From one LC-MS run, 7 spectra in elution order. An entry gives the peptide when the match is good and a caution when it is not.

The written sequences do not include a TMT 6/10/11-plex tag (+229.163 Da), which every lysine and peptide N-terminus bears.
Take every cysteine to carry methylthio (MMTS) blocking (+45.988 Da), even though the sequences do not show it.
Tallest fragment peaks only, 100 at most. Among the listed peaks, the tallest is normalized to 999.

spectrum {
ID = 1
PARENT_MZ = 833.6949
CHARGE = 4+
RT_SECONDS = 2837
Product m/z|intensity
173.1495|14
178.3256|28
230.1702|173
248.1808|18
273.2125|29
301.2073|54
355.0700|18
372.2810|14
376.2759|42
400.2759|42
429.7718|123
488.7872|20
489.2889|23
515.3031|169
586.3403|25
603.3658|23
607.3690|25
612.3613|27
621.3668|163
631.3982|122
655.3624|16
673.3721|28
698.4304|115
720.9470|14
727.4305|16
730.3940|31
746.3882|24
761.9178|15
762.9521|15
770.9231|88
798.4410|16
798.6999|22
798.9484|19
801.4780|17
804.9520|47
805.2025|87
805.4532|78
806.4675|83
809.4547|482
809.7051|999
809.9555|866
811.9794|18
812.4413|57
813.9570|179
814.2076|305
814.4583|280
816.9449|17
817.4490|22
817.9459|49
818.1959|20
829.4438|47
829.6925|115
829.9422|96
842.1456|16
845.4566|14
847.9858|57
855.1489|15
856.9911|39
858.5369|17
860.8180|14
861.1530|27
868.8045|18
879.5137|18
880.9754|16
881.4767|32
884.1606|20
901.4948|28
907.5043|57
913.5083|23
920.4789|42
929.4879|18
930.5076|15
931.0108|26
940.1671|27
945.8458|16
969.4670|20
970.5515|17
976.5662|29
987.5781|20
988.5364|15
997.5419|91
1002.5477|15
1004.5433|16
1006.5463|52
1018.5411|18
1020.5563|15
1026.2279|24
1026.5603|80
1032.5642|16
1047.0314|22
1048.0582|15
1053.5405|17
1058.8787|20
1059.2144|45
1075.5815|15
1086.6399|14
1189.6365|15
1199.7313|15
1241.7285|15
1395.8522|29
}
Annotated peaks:
- y1 +K, 376.2759
- y4 +PGT, 631.3982
- y6 +AR, 858.5369
- y6^2+, 429.7718
- y7 +E, 987.5781
- y8 +V, 1086.6399
- y9 +L, 1199.7313
- y11 +PV, 1395.8522
- y11^2+, 698.4304
- y12^2+ +E, 762.9521
- y13^2+ +S, 806.4675
- y14^2+ +T, 856.9911
- y17^2+ +PSD, 1006.5463
- y19^3+ +GK, 809.4547
- y21^3+ +GP, 860.8180
- y23^3+ +AS[Phospho], 940.1671
- b1 +A, 301.2073
- b2 +V, 400.2759
- y7-NH3, 970.5515
- y14-H2O^2+, 847.9858
- y17-H2O^2+, 997.5419
- a1, 273.2125
- a2, 372.2810
- precursor-NH3^4+, 829.4438
- intact tag, 230.1702
- precursor-NH3^4+ 13C, 829.6925
- precursor-NH3^4+ 13C2, 829.9422
- y21^3+ 13C, 861.1530
Assignment: AVNAS[Phospho]GPGKPSDTSEPVLVEARPGTK
Assignment confidence: long shot
Runners-up: AVNASGPGKPSDT[Phospho]SEPVLVEARPGTK (long shot); AVNASGPGKPS[Phospho]DTSEPVLVEARPGTK (long shot); AVNASGPGKPSDTS[Phospho]EPVLVEARPGTK (long shot)
Protein match: Myomesin 2 (Myom2, Q14BI5)
Location: 889-914
Measured neutral mass: 3330.750 Da

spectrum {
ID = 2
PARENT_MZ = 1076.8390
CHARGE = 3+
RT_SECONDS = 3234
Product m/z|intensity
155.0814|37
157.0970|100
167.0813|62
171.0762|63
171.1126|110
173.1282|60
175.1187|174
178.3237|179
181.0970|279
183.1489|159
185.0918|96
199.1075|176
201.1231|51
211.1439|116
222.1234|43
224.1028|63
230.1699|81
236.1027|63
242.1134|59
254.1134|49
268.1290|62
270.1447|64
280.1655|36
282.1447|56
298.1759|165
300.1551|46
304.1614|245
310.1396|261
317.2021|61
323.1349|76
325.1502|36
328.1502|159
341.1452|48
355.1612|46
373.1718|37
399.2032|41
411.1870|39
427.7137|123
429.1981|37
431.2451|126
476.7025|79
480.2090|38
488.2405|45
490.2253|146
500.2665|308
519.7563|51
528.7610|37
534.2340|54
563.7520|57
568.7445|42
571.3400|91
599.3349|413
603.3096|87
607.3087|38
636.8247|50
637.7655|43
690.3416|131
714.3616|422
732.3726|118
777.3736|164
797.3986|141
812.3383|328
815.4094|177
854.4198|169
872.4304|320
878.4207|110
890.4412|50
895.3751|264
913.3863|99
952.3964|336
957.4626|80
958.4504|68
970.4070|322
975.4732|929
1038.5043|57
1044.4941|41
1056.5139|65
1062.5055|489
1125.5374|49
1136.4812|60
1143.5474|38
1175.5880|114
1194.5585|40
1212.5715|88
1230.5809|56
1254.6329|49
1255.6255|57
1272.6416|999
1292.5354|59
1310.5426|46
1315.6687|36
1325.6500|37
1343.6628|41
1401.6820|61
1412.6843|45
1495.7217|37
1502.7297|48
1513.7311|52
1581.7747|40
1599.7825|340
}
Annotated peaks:
- y1 +R, 175.1187
- y2 +E, 304.1614
- y4 +GE, 490.2253
- y5 +L, 603.3096
- y6 +S, 690.3416
- y7 +S, 777.3736
- y8 +T, 878.4207
- y9 +P, 975.4732
- y9^2+, 488.2405
- y10 +S, 1062.5055
- y11 +L, 1175.5880
- y12 +P, 1272.6416
- y12^2+, 636.8247
- y13 +E, 1401.6820
- y14 +T, 1502.7297
- y15 +P, 1599.7825
- b1 +S, 317.2021
- b2 +N, 431.2451
- b5 +S[Phospho]VD, 812.3383
- b6 +T, 913.3863
- b7 +G, 970.4070
- y9-H2O, 957.4626
- y9-NH3, 958.4504
- y10-H2O, 1044.4941
- y12-H2O, 1254.6329
- y12-NH3, 1255.6255
- y15-H2O, 1581.7747
- b3-H3PO4, 500.2665
- b4-H3PO4, 599.3349
- b5-H3PO4, 714.3616
- b6-H3PO4, 815.4094
- b6-H2O, 895.3751
- b7-H3PO4, 872.4304
- b7-H2O, 952.3964
- b9-H3PO4, 1056.5139
- b9-H2O, 1136.4812
- b10-H3PO4, 1143.5474
- b11-H3PO4, 1230.5809
- b11-H2O, 1310.5426
- b12-H3PO4, 1343.6628
- int(GP), 155.0814
- int(PS-CO), 157.0970
- int(PS-H2O), 167.0813
- int(LG), 171.1126
- int(SL-CO), 173.1282
- int(TP-H2O), 181.0970
- int(PL-CO), 183.1489
- int(PS), 185.0918
- int(TP), 199.1075
- int(SL), 201.1231
- int(PL), 211.1439
- int(GPS-H2O), 224.1028
- int(GPS), 242.1134
- int(PLS-H2O), 280.1655
- int(TPT-H2O), 282.1447
- int(PLS), 298.1759
- int(TPT), 300.1551
- int(PTE-H2O), 310.1396
- int(PTE), 328.1502
- int(VDTG), 373.1718
- int(TPTE), 429.1981
- intact tag, 230.1699
Assignment: SNS[Phospho]VDTGPSSSLSTPTEPLSPTSSLGEER
Assignment confidence: near certain
Chemical formula: C127[13C]4H216N34[15N]O57P
Mass error: +0.9 ppm
Bond coverage: 19 of 28
Protein match: Glycogen [starch] synthase, muscle (Gys1, Q9Z1E4)
Location: 709-737
Measured neutral mass: 3227.495 Da

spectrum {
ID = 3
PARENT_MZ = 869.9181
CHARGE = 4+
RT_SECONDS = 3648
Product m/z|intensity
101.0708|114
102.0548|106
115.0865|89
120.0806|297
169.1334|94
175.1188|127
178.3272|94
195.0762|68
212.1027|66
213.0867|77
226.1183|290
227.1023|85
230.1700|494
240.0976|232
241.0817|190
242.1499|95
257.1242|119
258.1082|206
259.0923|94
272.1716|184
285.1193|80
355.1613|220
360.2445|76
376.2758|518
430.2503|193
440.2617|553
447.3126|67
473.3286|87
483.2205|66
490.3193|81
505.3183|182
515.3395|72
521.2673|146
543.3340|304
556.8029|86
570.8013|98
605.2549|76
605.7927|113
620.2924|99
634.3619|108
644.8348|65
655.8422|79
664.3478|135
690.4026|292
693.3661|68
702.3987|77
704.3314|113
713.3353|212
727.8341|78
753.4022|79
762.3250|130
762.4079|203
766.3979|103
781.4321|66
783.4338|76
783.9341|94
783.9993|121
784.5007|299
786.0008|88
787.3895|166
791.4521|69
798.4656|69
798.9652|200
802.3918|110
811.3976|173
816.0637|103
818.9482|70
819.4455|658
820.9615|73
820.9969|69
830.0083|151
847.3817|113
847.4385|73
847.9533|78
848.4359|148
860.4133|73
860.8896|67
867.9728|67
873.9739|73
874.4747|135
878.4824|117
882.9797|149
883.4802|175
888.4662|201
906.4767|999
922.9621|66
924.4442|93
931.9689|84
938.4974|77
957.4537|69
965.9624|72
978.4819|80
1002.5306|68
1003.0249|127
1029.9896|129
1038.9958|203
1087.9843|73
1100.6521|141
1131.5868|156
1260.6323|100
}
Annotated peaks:
- y1 +R, 175.1188
- y2 +P, 272.1716
- y4 +PA, 440.2617
- y14^2+, 762.3250
- b2 +AE, 430.2503
- b3 +L, 543.3340
- b4 +F, 690.4026
- b5 +E, 819.4455
- b6 +S, 906.4767
- b8 +PQ, 1131.5868
- b9 +E, 1260.6323
- y7-H3PO4, 693.3661
- y14-H3PO4^2+, 713.3353
- y16-H3PO4^2+, 811.3976
- y19-H3PO4^2+, 931.9689
- b6-H2O, 888.4662
- a3, 515.3395
- a5, 791.4521
- a6, 878.4824
- int(GAL), 242.1499
- int(QGA), 257.1242
- int(PQE), 355.1613
- int(PQEQ), 483.2205
- Q immonium, 101.0708
- E immonium, 102.0548
- F immonium, 120.0806
- intact tag, 230.1700
Assignment: AELFESPQEQQGALPVPGPSRS[Phospho]APSS[Phospho]PAPR
Assignment confidence: long shot
Runners-up: AELFESPQEQQGALPVPGPS[Phospho]RSAPSS[Phospho]PAPR (long shot); AELFESPQEQQGALPVPGPSRS[Phospho]APS[Phospho]SPAPR (long shot); AELFESPQEQQGALPVPGPS[Phospho]RSAPS[Phospho]SPAPR (long shot)
Measured neutral mass: 3475.643 Da

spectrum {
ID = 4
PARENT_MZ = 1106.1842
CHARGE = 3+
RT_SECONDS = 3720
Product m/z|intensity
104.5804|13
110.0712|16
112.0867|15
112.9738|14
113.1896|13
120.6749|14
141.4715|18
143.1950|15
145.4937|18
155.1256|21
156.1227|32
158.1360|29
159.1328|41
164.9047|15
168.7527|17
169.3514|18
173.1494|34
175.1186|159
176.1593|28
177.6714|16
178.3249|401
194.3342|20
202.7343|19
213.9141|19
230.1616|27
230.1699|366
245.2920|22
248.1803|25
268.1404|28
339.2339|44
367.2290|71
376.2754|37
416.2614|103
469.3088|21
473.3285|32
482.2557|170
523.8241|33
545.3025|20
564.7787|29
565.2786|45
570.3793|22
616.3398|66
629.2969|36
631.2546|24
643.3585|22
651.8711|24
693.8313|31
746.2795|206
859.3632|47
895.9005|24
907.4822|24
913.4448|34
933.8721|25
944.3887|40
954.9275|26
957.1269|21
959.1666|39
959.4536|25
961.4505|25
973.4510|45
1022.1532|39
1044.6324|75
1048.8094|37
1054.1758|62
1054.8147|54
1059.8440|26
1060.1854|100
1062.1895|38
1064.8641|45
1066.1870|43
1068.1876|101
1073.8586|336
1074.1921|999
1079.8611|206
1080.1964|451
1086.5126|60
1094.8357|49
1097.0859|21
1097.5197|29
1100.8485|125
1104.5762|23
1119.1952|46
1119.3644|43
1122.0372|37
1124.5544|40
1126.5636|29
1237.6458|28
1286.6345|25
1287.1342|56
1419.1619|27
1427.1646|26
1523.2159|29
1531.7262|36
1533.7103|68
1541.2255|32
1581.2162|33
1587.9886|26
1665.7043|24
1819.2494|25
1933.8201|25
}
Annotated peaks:
- y1 +R, 175.1186
- y3 +LQ, 416.2614
- y4 +E, 545.3025
- y5 +A, 616.3398
- y7 +AK, 1044.6324
- b1 +H, 367.2290
- b2 +D, 482.2557
- b3 +C, 631.2546
- b4 +D, 746.2795
- b5 +L, 859.3632
- b7^2+ +LR, 564.7787
- b8^2+ +E, 629.2969
- a1, 339.2339
- H immonium, 110.0712
- R-NH3 immonium, 112.0867
- intact tag, 230.1699
Assignment: HDCDLLREQY[Phospho]EEEQEAKAELQR
Assignment confidence: near certain
Chemical formula: C130[13C]8H221N36[15N]2O50PS2
Mass error: +0.0 ppm
Bond coverage: 12 of 21
Measured neutral mass: 3315.531 Da

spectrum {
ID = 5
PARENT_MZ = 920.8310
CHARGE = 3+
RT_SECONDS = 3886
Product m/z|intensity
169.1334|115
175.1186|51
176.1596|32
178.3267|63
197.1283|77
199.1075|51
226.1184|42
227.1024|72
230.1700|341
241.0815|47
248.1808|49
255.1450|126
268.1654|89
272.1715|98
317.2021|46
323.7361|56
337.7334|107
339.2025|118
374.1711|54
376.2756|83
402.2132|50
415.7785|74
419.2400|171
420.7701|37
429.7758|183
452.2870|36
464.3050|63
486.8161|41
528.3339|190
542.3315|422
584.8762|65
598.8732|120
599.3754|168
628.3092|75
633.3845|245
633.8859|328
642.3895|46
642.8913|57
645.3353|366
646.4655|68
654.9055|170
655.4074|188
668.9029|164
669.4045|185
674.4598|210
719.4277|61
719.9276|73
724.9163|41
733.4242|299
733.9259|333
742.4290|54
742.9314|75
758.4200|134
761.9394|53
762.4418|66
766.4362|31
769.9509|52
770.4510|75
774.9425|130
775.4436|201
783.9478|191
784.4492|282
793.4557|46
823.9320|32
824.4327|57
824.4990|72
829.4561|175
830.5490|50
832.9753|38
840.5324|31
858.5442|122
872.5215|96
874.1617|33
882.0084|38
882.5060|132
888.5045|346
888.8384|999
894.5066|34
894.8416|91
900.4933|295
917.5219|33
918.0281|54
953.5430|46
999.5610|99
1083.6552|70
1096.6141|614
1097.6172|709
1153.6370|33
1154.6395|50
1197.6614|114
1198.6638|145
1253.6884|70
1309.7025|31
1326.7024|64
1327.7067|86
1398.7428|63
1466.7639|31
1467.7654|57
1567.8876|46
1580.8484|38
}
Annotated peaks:
- y1 +R, 175.1186
- y2 +P, 272.1715
- y3 +F, 419.2400
- y5 +PE, 645.3353
- y6 +L, 758.4200
- y7 +A, 829.4561
- y8 +A, 900.4933
- y9 +V, 999.5610
- y10 +P, 1096.6141
- y11 +T, 1197.6614
- y12 +E, 1326.7024
- b1 +S, 317.2021
- b2 +K, 674.4598
- b2^2+, 337.7334
- b4 +PS, 858.5442
- b4^2+, 429.7758
- b6 +PQ, 1083.6552
- b6^2+, 542.3315
- b7^2+ +L, 598.8732
- y2-NH3, 255.1450
- y3-NH3, 402.2132
- y5-NH3, 628.3092
- y14-H3PO4, 1466.7639
- b4-H2O, 840.5324
- b4-H2O^2+, 420.7701
- b8-H3PO4^2+, 633.3845
- b9-H3PO4^2+, 668.9029
- b10-H3PO4^2+, 733.4242
- b11-H3PO4^2+, 783.9478
- b11-H2O^2+, 823.9320
- b13-H3PO4^2+, 882.0084
- b14-H3PO4^2+, 917.5219
- a2, 646.4655
- a4, 830.5490
- int(PVA), 268.1654
- int(PQL), 339.2025
- int(PEF), 374.1711
- int(PVAAL), 452.2870
- intact tag, 230.1700
- b7^2+ 13C, 599.3754
- b8-H3PO4^2+ 13C, 633.8859
- b9-H3PO4^2+ 13C, 669.4045
- b10-H3PO4^2+ 13C, 733.9259
- b11-H3PO4^2+ 13C, 784.4492
- b11-H2O^2+ 13C, 824.4327
- b14-H3PO4^2+ 13C, 918.0281
- y10 13C, 1097.6172
- y11 13C, 1198.6638
- y12 13C, 1327.7067
Assignment: SKPSPQLS[Phospho]AETPVAALPEFPR
Assignment confidence: near certain
Chemical formula: C116[13C]8H201N28[15N]2O38P
Mass error: +1.7 ppm
Bond coverage: 16 of 20
Protein match: Tensin-1 (Tns1, E9Q0S6)
Location: 844-864
Measured neutral mass: 2759.471 Da

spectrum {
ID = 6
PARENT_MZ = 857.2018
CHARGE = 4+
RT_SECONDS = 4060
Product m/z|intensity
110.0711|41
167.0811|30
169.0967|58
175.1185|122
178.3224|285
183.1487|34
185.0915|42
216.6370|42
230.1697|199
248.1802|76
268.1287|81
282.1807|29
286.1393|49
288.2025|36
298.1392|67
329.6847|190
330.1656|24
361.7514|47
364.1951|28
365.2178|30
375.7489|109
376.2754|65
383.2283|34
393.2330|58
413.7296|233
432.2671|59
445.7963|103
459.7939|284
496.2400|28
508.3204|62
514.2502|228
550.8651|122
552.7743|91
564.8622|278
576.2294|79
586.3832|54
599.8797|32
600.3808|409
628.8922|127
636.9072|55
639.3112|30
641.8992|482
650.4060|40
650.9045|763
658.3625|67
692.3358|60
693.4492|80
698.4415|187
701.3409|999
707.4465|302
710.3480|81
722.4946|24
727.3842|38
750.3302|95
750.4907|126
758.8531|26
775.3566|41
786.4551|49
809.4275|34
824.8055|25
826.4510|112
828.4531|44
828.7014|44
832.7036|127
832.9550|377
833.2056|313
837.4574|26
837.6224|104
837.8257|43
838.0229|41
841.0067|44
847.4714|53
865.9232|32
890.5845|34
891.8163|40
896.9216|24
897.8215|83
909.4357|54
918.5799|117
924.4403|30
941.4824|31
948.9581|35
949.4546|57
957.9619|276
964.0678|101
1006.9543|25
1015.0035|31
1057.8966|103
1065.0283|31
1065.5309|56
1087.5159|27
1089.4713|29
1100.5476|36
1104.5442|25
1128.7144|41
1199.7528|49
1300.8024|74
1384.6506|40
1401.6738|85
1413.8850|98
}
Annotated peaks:
- y1 +R, 175.1185
- y3 +TR, 432.2671
- y3^2+, 216.6370
- y5 +PE, 658.3625
- y5^2+, 329.6847
- y12^2+, 750.3302
- y17^2+, 1006.9543
- b1 +Y, 393.2330
- b2 +K, 750.4907
- b2^2+, 375.7489
- b4 +PA, 918.5799
- b4^2+, 459.7939
- b5^2+ +P, 508.3204
- b6 +L, 1128.7144
- b6^2+, 564.8622
- b7 +A, 1199.7528
- b7^2+, 600.3808
- b8 +T, 1300.8024
- b8^2+, 650.9045
- b9 +L, 1413.8850
- b9^2+, 707.4465
- b14^2+, 964.0678
- y6-H3PO4, 727.3842
- y6-H3PO4^2+, 364.1951
- y7-H3PO4, 826.4510
- y7-H3PO4^2+, 413.7296
- y8-H3PO4, 941.4824
- y9-H3PO4, 1104.5442
- y9-H3PO4^2+, 552.7743
- y12-H3PO4, 1401.6738
- y12-H3PO4^2+, 701.3409
- y13-H3PO4^2+, 758.8531
- y15-H3PO4^2+, 865.9232
- y16-H3PO4^2+, 909.4357
- y17-H3PO4^2+, 957.9619
- y19-H3PO4^2+, 1065.0283
- y20-H3PO4^2+, 1100.5476
- b8-H2O^2+, 641.8992
- b9-H2O^2+, 698.4415
- b12-H2O^2+, 841.0067
- a2, 722.4946
- a4, 890.5845
- precursor-H3PO4^4+, 832.7036
- int(PS-H2O), 167.0811
- int(PA), 169.0967
- int(PS), 185.0915
- int(PST-H2O), 268.1287
- int(APL), 282.1807
- int(PST), 286.1393
- int(PAE), 298.1392
- int(TLD), 330.1656
- int(PLAT), 383.2283
- int(PSTLD), 514.2502
- int(PAEYD), 576.2294
- intact tag, 230.1697
- precursor-H3PO4^4+ 13C, 832.9550
- precursor-H3PO4^4+ 13C2, 833.2056
- y19-H3PO4^2+ 13C, 1065.5309
Assignment: YKPAPLATLPSTLDPAEYDVS[Phospho]PETRR
Assignment confidence: near certain
Chemical formula: C145[13C]8H244N35[15N]2O49P
Mass error: +2.8 ppm
Bond coverage: 12 of 25
Protein match: NADH dehydrogenase [ubiquinone] 1 beta subcomplex subunit 4 (Ndufb4, Q9CQC7)
Location: 6-31
Measured neutral mass: 3424.778 Da

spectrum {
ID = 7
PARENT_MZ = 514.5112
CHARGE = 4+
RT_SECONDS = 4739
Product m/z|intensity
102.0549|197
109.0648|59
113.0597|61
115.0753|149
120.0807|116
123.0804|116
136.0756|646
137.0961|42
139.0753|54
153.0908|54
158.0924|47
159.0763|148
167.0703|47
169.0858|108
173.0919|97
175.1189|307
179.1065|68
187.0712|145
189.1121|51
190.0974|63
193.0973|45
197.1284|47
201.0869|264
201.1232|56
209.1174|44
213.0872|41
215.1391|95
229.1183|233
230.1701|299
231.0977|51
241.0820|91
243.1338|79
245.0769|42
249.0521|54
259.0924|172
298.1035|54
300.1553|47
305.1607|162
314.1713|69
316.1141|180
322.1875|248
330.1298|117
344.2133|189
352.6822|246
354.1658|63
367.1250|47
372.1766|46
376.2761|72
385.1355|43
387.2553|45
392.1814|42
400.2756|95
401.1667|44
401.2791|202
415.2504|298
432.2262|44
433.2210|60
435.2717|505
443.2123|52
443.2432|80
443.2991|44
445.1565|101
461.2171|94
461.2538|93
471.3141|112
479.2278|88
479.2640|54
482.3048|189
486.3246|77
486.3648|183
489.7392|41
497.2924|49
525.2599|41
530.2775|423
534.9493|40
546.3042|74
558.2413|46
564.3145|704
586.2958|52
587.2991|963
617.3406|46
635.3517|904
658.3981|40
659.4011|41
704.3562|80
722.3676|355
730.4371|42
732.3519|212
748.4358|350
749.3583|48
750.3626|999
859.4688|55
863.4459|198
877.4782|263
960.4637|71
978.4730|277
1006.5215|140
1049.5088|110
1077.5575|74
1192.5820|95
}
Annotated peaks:
- y1 +R, 175.1189
- y2 +F, 322.1875
- y3 +I, 435.2717
- y4 +E, 564.3145
- y5 +A, 635.3517
- y6 +L, 748.4358
- y7 +E, 877.4782
- y8 +E, 1006.5215
- y9 +A, 1077.5575
- y10 +D, 1192.5820
- b1 +N, 344.2133
- b2 +A, 415.2504
- b3 +D, 530.2775
- b4 +G, 587.2991
- b5 +Y, 750.3626
- b6 +I, 863.4459
- b7 +D, 978.4730
- b8 +A, 1049.5088
- y1-NH3, 158.0924
- y2-NH3, 305.1607
- y4-H2O, 546.3042
- y5-H2O, 617.3406
- y7-H2O, 859.4688
- b5-H2O, 732.3519
- b7-H2O, 960.4637
- a2, 387.2553
- a5, 722.3676
- int(AD-CO), 159.0763
- int(AE-CO), 173.0919
- int(AD), 187.0712
- int(AE), 201.0869
- int(ID-CO), 201.1232
- int(EL-CO), 215.1391
- int(ID), 229.1183
- int(EE-CO), 231.0977
- int(EE-H2O), 241.0820
- int(EL), 243.1338
- int(EE), 259.0924
- int(DAE-H2O), 298.1035
- int(IDA), 300.1553
- int(ELA), 314.1713
- int(DAE), 316.1141
- int(AEE), 330.1298
- int(EEL-H2O), 354.1658
- int(EEL), 372.1766
- int(YID), 392.1814
- int(AEEL), 443.2123
- int(DAEE), 445.1565
- E immonium, 102.0549
- F immonium, 120.0807
- Y immonium, 136.0756
- intact tag, 230.1701
Assignment: NADGYIDAEELAEIFR
Assignment confidence: near certain
Chemical formula: C88[13C]4H140N21[15N]O31
Mass error: -0.1 ppm
Bond coverage: 15 of 15
Protein match: Troponin C, skeletal muscle (Tnnc2, P20801)
Location: 106-121
Measured neutral mass: 2054.016 Da

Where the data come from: Organism of origin: Mus musculus. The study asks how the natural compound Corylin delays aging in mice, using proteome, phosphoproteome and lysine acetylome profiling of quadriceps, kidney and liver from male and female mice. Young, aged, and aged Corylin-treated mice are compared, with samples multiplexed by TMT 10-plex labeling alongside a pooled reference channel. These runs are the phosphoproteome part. The sample: strain: C57BL/6J; material: quadriceps muscle; extract: TiO2 phosphopeptide enrichment (acetyl-lysine flow-through); sex: male; mixed groups: young, aged, aged + Corylin, pooled reference. Digestion was done with trypsin. Analysis was carried out on Orbitrap Fusion Lumos.